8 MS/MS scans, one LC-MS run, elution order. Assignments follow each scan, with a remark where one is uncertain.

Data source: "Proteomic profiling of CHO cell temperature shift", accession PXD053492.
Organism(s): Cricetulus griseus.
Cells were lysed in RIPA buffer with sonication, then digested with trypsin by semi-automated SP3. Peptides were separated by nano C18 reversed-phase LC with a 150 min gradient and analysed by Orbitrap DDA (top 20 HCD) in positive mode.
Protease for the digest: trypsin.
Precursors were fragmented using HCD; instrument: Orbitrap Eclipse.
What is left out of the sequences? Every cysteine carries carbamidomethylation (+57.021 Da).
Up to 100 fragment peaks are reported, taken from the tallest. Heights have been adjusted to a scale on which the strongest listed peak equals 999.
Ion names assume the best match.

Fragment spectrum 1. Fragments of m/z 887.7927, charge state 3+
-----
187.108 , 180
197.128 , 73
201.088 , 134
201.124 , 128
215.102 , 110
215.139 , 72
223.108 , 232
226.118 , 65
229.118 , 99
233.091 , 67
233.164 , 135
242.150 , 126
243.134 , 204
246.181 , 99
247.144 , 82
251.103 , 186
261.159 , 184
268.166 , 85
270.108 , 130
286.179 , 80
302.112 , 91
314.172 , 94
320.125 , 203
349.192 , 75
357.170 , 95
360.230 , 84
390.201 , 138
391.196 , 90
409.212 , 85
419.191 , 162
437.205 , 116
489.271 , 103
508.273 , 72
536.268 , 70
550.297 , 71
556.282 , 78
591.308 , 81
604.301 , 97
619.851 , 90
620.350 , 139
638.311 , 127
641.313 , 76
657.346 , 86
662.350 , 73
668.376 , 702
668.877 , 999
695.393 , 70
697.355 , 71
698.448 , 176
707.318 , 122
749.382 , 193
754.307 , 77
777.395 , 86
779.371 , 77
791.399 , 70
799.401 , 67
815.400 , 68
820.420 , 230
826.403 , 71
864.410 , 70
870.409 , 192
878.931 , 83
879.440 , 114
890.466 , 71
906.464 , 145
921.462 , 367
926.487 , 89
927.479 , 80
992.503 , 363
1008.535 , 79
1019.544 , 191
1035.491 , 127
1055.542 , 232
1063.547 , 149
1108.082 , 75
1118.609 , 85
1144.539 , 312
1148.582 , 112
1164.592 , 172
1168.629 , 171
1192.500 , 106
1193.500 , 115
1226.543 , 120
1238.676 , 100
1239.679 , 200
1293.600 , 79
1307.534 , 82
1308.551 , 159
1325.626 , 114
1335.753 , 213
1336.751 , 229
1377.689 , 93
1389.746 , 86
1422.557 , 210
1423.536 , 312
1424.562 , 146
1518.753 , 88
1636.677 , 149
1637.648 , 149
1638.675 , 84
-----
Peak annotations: 349.192 (y3), 591.308 (y5), 662.350 (y6), 749.382 (y7), 820.420 (y8), 921.462 (y9), 992.503 (y10), 1063.547 (y11), 1164.592 (y12), 242.150 (b2), 314.172 (b5^2), 1055.542 (b8), 1168.629 (b9), 1239.679 (b10), 620.350 (b10^2), 638.311 (y13-18^2), 791.399 (b13-17^2), 1148.582 (b21-17^2)
Leading candidate: LQQEKEWLLAEETAATASAIEAMK
ID confidence: 0.90
Competing matches: nothing close

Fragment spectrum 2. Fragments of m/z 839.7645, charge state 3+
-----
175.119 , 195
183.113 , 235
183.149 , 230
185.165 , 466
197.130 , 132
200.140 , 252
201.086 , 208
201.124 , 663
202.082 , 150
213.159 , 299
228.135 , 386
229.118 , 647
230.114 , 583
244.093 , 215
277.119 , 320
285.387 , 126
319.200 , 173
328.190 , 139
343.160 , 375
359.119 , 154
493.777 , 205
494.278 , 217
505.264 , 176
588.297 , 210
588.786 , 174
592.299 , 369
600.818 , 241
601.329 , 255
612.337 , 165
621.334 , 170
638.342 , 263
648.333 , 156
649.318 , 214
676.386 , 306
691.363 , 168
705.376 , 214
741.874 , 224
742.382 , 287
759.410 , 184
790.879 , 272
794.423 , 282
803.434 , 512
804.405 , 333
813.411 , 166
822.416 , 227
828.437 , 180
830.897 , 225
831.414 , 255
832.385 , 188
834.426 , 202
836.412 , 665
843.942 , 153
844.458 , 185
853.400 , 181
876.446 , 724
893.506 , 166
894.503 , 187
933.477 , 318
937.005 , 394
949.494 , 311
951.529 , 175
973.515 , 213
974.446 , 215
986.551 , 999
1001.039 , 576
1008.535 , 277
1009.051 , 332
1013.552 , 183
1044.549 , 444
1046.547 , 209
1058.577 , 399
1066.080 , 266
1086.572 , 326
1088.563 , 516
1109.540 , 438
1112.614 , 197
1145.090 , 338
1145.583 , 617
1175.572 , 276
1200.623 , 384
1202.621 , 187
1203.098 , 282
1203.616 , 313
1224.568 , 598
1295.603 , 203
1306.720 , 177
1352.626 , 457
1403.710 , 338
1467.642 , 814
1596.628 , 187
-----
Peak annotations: 933.477 (y8), 1046.547 (y9), 1403.710 (y12), 794.423 (y14^2), 843.942 (y15^2), 893.506 (y16^2), 937.005 (y17^2), 1001.039 (y19^2), 1044.549 (y20^2), 1145.090 (y22^2), 1202.621 (y23^2), 229.118 (b2), 343.160 (b3), 588.297 (y5-17), 201.124 (a2), 1145.583 (y22^2 isotope)
Leading candidate: LDNSSGASVVAIDNKIEQAMDLVK
ID confidence: 0.99
Competing matches: nothing close

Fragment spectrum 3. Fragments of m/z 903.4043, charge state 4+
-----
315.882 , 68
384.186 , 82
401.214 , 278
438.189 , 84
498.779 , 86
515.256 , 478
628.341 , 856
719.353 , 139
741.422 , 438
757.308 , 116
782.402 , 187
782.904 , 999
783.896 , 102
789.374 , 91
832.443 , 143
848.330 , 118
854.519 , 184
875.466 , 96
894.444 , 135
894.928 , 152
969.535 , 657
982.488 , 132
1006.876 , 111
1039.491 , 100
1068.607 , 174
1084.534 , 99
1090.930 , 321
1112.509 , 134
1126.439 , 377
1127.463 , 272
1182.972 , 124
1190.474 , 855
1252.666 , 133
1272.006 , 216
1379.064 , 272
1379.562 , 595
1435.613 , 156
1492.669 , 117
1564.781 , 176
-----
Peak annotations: 401.214 (y3), 515.256 (y4), 628.341 (y5), 741.422 (y6), 854.519 (y7), 969.535 (y8), 1068.607 (y9), 1006.876 (b16^2), 1090.930 (b18^2), 1126.439 (b19^2), 1190.474 (b20^2), 1272.006 (b21^2), 848.330 (b21^3), 1379.064 (b23^2), 1435.613 (b24^2), 384.186 (y3-17), 1492.669 (y25-18^2), 1379.562 (b23^2 isotope)
Leading candidate: YDDSQDHFCELDDERSPAAQYVDLLLNPER
ID confidence: 0.90
Competing matches: nothing close

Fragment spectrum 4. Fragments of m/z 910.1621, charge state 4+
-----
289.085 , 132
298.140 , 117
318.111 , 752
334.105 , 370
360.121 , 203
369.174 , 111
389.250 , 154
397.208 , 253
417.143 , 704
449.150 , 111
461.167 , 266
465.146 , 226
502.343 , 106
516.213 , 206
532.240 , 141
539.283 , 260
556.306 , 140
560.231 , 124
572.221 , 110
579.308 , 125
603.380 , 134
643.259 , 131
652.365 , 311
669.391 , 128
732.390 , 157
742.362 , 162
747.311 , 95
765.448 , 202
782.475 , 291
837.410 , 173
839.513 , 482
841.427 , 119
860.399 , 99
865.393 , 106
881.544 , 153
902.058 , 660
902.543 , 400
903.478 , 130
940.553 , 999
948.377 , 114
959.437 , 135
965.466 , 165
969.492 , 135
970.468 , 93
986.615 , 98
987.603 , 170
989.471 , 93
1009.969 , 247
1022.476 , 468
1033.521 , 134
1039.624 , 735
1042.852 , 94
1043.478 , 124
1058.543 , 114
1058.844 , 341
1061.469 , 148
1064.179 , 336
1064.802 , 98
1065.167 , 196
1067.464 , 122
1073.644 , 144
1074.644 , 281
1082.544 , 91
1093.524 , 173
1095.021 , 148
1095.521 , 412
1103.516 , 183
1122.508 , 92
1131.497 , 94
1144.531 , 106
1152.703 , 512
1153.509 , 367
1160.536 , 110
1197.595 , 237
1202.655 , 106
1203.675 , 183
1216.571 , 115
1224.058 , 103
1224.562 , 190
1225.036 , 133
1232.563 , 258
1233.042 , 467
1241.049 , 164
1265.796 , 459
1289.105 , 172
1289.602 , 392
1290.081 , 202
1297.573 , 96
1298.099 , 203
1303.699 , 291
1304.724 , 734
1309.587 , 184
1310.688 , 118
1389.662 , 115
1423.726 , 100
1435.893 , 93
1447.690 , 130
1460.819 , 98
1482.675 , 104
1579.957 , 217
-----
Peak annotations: 732.390 (y7), 1033.521 (y10), 1447.690 (y13), 959.437 (y17^2), 1009.969 (y18^2), 1095.021 (y20^2), 1232.563 (y22^2), 1289.105 (y23^2), 318.111 (b3), 465.146 (b4), 948.377 (b9), 1061.469 (b10), 1224.058 (y22-17^2), 1224.562 (y22-17^2 isotope), 1289.602 (y23^2 isotope)
Leading candidate: MGEM[+15.9949]PLADSILCDGLTDAFHNYHMGITAENVAK
ID confidence: 0.65
Competing matches: M[+15.9949]GEMPLADSILCDGLTDAFHNYHMGITAENVAK (confidence 0.25)
Positional isomers that this scan does not fully resolve.

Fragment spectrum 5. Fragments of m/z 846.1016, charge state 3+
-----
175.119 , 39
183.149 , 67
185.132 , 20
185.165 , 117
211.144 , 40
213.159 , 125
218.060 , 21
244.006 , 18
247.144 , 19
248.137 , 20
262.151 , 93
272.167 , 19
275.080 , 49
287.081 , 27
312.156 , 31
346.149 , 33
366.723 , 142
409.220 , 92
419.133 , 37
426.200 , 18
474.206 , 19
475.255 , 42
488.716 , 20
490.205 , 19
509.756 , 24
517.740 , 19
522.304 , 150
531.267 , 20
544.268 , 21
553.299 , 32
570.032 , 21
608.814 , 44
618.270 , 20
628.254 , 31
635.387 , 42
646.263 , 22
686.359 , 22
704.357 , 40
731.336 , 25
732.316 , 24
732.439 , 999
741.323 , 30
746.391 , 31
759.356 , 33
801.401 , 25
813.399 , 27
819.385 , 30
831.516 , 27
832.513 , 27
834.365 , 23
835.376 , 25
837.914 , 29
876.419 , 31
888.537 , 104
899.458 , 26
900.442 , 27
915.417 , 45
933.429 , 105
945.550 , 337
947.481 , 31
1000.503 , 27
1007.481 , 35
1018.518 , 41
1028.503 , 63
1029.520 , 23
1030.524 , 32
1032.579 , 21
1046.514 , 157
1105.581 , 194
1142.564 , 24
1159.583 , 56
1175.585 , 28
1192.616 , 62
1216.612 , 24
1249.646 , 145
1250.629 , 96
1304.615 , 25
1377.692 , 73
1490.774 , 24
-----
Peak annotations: 175.119 (y1), 262.151 (y2), 409.220 (y3), 522.304 (y4), 635.387 (y5), 732.439 (y6), 366.723 (y6^2), 831.516 (y7), 888.537 (y8), 945.550 (y9), 1105.581 (y10), 553.299 (y10^2), 1192.616 (y11), 1249.646 (y12), 1377.692 (y14), 1490.774 (y15), 213.159 (b2), 475.255 (b4), 704.357 (b6), 876.419 (b8), 933.429 (b9), 1046.514 (b10), 1159.583 (b11), 1216.612 (b12), 1175.585 (y11-17), 686.359 (b6-18), 915.417 (b9-18), 1028.503 (b10-18), 1142.564 (b11-17), 185.165 (a2), 1018.518 (a10), 183.149 (int PI-28), 211.144 (int PI), 218.060 (int CG), 247.144 (int VF), 275.080 (int CGG), 832.513 (y7 isotope)
Leading candidate: IVFDTQGDGILGAGSCGGVPILFSR
ID confidence: 0.99
Competing matches: nothing close

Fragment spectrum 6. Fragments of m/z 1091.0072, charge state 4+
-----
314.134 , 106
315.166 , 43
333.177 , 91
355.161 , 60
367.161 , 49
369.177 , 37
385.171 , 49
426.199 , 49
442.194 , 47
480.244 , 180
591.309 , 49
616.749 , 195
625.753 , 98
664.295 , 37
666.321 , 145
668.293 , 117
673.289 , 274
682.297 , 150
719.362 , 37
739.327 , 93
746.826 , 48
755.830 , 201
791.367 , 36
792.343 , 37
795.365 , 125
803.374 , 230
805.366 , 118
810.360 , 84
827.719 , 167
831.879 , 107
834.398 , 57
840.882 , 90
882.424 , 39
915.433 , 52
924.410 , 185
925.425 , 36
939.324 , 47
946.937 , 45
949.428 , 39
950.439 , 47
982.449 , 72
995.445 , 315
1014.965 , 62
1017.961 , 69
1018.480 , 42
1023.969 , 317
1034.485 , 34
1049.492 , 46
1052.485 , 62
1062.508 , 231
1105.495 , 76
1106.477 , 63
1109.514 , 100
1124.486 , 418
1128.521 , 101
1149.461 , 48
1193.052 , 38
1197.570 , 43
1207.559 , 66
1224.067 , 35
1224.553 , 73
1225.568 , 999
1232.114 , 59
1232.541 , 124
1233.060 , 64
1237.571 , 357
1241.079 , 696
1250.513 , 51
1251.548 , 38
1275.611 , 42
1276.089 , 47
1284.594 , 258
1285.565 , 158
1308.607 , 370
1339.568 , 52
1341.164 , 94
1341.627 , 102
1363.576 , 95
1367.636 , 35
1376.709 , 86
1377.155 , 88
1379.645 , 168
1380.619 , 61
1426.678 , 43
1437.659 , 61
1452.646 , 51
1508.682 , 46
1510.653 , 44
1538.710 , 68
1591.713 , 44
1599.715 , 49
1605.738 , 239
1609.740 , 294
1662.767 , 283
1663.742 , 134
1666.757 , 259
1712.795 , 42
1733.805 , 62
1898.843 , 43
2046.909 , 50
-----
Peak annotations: 915.433 (y7), 1052.485 (y8), 1109.514 (y9), 1224.553 (y10), 1339.568 (y11), 1452.646 (y12), 1599.715 (y13), 1712.795 (y14), 1898.843 (y16), 1049.492 (y18^2), 1128.521 (y20^2), 795.365 (y21^3), 1241.079 (y22^2), 827.719 (y22^3), 1284.594 (y23^2), 939.324 (b8), 1149.461 (b10), 1250.513 (b11), 625.753 (b11^2), 1363.576 (b12), 682.297 (b12^2), 1510.653 (b13), 755.830 (b13^2), 1609.740 (b14), 805.366 (b14^2), 840.882 (b15^2), 664.295 (y5-17), 1034.485 (y8-18), 791.367 (y13-18^2), 1232.541 (y22-17^2), 1275.611 (y23-18^2), 1276.089 (y23-17^2), 1367.636 (y25-18^2), 616.749 (b11-18^2), 673.289 (b12-18^2), 746.826 (b13-18^2), 1591.713 (b14-18), 1662.767 (b15-18), 1663.742 (b15-17), 831.879 (b15-18^2)
Leading candidate: SSDCMKDDPLTLFVALSPQGTAQGELFLDDGHSFNYQTR
ID confidence: 0.99
Competing matches: nothing close
Probably mixed in: KSDLFQDDLYPDTAGPEAALEAEEWFEGK, 3+, precursor 1091.17. Ions: 333.177 (y3), 480.244 (y4), 666.321 (y5), 834.398 (b7), 924.410 (y7), 949.428 (b8), 995.445 (y8), 1062.508 (b9), 1124.486 (y9), 1225.568 (b10), 1237.571 (y10), 1308.607 (y11), 1379.645 (y12), 1437.659 (b12), 1508.682 (y13), 1538.710 (b13), 1605.738 (y14), 1666.757 (b15), 1733.805 (y16)

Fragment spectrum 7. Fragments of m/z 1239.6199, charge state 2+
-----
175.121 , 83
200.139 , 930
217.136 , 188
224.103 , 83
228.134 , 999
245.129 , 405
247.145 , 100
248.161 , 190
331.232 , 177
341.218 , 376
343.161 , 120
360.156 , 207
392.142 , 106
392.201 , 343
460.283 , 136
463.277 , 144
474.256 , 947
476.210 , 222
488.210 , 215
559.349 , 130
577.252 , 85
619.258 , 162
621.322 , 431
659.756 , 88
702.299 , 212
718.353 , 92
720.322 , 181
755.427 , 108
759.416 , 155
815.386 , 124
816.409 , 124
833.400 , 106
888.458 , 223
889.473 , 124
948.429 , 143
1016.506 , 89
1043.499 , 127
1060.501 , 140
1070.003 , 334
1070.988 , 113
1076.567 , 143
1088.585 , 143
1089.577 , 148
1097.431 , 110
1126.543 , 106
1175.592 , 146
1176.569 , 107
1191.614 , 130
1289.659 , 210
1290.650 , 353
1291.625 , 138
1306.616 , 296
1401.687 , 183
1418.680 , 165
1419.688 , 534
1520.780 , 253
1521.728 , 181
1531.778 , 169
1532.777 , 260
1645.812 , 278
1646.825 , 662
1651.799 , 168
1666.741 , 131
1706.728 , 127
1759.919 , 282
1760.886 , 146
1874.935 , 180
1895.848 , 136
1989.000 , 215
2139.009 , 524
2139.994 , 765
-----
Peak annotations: 331.232 (y3), 460.283 (y4), 559.349 (y5), 759.416 (y7), 888.458 (y8), 1088.585 (y10), 1175.592 (y11), 1289.659 (y12), 1418.680 (y13), 1531.778 (y14), 1645.812 (y15), 245.129 (b2), 392.201 (b3), 720.322 (b6), 1401.687 (y13-17), 816.409 (b7-17), 1043.499 (b9-17), 217.136 (a2), 1532.777 (y14 isotope)
Leading candidate: LMFVNDINLENSSLEEAVEALK
ID confidence: 0.99
Competing matches: nothing close
Probably mixed in: NIIPFDQMTIDDLNEVFPETK, 2+, precursor 1240.10. Ions: 228.134 (b2), 248.161 (y2), 341.218 (b3), 474.256 (y4), 621.322 (y5), 1060.501 (b9), 1306.616 (y11), 1419.688 (y12)

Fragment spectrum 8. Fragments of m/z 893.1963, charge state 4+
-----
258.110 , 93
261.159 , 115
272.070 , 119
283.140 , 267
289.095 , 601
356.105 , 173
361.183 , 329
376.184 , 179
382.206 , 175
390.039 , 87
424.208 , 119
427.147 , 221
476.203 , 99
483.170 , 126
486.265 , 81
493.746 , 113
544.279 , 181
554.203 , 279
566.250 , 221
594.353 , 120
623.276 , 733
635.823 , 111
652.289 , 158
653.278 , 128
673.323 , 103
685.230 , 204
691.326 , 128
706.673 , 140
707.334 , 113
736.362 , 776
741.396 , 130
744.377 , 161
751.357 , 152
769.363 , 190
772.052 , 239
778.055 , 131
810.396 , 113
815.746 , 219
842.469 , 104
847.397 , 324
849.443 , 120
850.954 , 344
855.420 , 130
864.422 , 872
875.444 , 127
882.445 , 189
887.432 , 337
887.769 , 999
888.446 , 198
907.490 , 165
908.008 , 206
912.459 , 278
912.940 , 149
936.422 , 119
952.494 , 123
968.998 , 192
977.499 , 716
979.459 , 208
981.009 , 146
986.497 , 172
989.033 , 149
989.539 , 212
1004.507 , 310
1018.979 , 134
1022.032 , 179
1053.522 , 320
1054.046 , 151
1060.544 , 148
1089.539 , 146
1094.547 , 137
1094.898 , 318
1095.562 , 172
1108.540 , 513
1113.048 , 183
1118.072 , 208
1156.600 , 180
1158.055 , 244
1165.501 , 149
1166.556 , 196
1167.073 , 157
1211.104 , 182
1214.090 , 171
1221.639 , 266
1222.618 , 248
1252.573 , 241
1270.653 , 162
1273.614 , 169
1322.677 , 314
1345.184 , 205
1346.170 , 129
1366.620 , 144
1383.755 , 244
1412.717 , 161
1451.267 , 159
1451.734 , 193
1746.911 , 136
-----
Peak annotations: 361.183 (y3), 476.203 (y4), 623.276 (y5), 736.362 (y6), 864.422 (y7), 977.499 (y8), 1108.540 (y9), 1221.639 (y10), 1322.677 (y11), 1746.911 (y15), 1094.547 (y29^3), 289.095 (b2), 769.363 (b7), 882.445 (b8), 847.397 (y7-17), 424.208 (y7-17^2), 968.998 (y17-18^2), 272.070 (b2-17), 483.170 (b4-17), 554.203 (b5-17), 652.289 (b6-18), 653.278 (b6-17), 751.357 (b7-18), 1166.556 (b21-17^2), 1222.618 (b22-18^2), 1345.184 (b24-17^2), 283.140 (int PNA), 376.184 (int LFD), 382.206 (int PNAV)
Leading candidate: QCPNAVVLFDEVDKAHPDVLTIMLQLFDEGR
ID confidence: 0.90
Competing matches: nothing close